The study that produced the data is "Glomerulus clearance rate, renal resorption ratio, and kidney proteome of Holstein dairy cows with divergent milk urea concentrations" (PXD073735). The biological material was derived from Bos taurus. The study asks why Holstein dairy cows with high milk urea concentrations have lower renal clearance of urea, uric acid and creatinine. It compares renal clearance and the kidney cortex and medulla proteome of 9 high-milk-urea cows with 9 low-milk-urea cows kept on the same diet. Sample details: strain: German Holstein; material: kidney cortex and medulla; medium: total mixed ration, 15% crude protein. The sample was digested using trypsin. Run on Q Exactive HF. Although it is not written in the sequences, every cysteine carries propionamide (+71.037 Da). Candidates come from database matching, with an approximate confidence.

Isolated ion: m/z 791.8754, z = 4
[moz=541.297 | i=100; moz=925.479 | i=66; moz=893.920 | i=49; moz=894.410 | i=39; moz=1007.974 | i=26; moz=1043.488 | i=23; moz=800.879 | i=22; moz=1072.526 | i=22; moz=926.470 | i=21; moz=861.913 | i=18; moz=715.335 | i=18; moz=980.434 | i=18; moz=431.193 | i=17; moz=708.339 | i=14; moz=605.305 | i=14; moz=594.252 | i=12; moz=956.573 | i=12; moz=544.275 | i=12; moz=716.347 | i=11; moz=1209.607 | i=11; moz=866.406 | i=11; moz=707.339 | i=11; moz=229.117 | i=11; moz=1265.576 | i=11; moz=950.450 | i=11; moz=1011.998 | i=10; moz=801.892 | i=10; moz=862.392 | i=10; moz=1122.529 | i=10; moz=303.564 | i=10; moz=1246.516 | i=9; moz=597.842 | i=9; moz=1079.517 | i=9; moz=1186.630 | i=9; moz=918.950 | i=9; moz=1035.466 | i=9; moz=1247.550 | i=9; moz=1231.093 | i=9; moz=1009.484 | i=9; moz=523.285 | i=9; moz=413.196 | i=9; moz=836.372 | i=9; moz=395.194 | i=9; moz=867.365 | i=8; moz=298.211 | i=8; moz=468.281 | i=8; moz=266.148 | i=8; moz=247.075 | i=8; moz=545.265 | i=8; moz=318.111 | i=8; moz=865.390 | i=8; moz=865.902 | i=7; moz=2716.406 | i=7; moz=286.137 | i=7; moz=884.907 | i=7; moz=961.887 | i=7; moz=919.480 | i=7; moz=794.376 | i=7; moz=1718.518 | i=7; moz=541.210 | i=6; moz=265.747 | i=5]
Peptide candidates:
* ALIDMYSEGVADLGEMIM[Oxidation]HFPLCPPAEK | 0.55
* ALIDMYSEGVADLGEM[Oxidation]IMHFPLCPPAEK | 0.40
The peaks do not settle the modification site.
Organism: Bos taurus
Precursor neutral mass: 3163.472 Da
Matched peaks (top candidate):
229.117: internal-ID
247.075: internal-DM
266.148: internal-PPA
286.137: internal-EGV
298.211: b3
318.111: internal-GEM
395.194: internal-PPAE
431.193: internal-LGEM
523.285: y5-H2O
541.297: y5
544.275: b5
605.305: y10++
707.339: b6
715.335: y6
794.376: b7
800.879: y13++
861.913: y15-CH4SO++
884.907: y15-H2O++
893.920: y15++
925.479: y8
950.450: y16++
980.434: b9
1007.974: y17++
1043.488: y18++
1079.517: b10
1209.607: y10
1247.550: b12-H2O
1265.576: b12